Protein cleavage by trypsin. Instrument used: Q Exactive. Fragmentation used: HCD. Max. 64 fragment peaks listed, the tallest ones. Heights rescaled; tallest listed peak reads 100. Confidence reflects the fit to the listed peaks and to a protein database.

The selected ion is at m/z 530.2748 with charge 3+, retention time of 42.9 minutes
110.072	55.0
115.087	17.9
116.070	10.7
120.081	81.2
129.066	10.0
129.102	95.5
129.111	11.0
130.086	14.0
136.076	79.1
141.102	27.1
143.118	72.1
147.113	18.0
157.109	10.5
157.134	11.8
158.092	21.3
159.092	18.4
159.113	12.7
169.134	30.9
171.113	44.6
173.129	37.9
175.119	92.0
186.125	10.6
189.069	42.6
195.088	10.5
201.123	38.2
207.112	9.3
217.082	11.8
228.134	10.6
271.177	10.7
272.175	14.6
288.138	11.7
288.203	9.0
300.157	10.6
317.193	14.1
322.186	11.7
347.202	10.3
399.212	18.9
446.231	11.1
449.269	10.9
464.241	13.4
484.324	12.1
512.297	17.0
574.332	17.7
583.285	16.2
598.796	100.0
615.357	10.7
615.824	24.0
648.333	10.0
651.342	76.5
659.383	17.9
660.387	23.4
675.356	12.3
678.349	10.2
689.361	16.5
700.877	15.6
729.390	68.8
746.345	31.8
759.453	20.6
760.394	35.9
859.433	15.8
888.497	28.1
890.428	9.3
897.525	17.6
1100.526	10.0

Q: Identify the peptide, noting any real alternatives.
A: {"MGVALARDESIEAAR": "99%"}

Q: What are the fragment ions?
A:
- y1, 175.119
- y3, 317.193
- y4, 446.231
- y8, 890.428
- y11 2+, 615.824
- y12 2+, 651.342
- y13 2+, 700.877
- y14 2+, 729.390
- b2, 189.069
- b3, 288.138
- y1-H2O, 157.109
- y1-NH3, 158.092
- y10-NH3, 1100.526
- internal GVA, 228.134

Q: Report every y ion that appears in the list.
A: y1, y3, y4, y8, y11, y12, y13 and y14.

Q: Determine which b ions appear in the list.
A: b2 and b3.

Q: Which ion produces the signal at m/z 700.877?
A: The signal at m/z 700.877 is annotated y13 2+: the last 13 residues (VALARDESIEAAR), charge 2+.